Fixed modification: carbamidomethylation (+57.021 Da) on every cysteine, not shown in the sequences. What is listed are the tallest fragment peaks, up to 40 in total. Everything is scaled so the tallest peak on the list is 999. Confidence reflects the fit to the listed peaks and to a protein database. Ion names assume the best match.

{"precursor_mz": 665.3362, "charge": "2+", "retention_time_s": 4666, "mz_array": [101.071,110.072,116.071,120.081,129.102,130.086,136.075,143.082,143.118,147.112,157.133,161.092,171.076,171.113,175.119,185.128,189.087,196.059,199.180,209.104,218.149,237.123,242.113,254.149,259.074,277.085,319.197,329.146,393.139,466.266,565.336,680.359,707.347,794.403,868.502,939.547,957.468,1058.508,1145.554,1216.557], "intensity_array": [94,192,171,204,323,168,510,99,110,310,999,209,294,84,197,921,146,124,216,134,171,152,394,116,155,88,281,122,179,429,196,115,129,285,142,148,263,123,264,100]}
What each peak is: F immonium = 120.081 | y1-H2O = 129.102 | y1-NH3 = 130.086 | Y immonium = 136.075 | y1 = 147.112 | a2 = 157.133 | internal ST-CO = 161.092 | internal ST-H2O = 171.076 | b2 = 185.128 | internal ST = 189.087 | y2 = 218.149 | b3-H2O = 254.149 | y3 = 319.197 | internal NDV = 329.146 | internal YND = 393.139 | y4 = 466.266 | y5 = 565.336 | y6 = 680.359 | y7 = 794.403 | y8 = 957.468 | y9 = 1058.508 | y10 = 1145.554
Ranking:
1. IASTYNDVFTAK	0.99
Mods: none | Molecular formula: C60H92N14O20 | Calculated mass: 1328.6612 Da | Matched intensity: 71% | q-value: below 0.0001 | Organism: Glycine max | Neutral mass: 1328.658 Da

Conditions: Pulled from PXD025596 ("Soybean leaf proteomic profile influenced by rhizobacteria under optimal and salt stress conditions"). The biological material was derived from Glycine max. Enzyme used for proteolysis: trypsin. The data come from Q Exactive HF.